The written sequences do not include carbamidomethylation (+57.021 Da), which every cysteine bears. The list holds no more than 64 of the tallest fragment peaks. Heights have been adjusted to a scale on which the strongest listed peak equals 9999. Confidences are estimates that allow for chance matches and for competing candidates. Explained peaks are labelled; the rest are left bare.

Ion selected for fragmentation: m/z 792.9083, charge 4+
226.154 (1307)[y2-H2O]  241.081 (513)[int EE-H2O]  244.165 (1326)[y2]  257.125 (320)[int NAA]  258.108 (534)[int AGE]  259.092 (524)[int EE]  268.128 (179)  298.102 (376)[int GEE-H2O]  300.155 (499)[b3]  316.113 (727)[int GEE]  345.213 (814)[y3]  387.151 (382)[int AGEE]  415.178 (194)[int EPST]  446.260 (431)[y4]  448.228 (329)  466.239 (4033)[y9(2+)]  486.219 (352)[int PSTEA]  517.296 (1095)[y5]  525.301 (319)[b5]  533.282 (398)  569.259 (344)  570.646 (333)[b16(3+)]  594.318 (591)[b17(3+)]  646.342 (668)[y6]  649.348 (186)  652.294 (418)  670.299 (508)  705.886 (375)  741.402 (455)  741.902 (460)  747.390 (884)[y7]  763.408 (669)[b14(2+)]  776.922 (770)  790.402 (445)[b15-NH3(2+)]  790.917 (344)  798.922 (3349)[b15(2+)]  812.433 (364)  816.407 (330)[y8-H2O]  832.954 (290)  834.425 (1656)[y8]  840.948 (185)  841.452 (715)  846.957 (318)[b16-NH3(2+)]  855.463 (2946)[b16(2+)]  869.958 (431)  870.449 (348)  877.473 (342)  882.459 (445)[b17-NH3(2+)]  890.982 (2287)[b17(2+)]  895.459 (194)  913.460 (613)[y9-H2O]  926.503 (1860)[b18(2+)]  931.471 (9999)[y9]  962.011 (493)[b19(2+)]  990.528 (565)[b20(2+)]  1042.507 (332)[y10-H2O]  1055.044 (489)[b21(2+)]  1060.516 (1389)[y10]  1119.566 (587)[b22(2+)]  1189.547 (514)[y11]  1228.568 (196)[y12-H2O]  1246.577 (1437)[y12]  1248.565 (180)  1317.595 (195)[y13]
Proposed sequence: VAEPKPSKQDLFNAALAAAGEEPSTEATTPK
Estimated confidence: confident
Molecular formula: C138H222N36O49
Calculated mass: 3167.5986 Da
Mass error: +1.7 ppm
Intensity explained: 86%
Observed mass: 3167.604 Da
Order not shown by the fragments: V1-E3, P4-K5, P6-A14, P30-K31

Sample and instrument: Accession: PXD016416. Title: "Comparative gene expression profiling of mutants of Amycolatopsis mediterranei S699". Sample: Amycolatopsis mediterranei S699. Sample details: material: cells. Protein cleavage by trypsin. MS instrument: Q Exactive.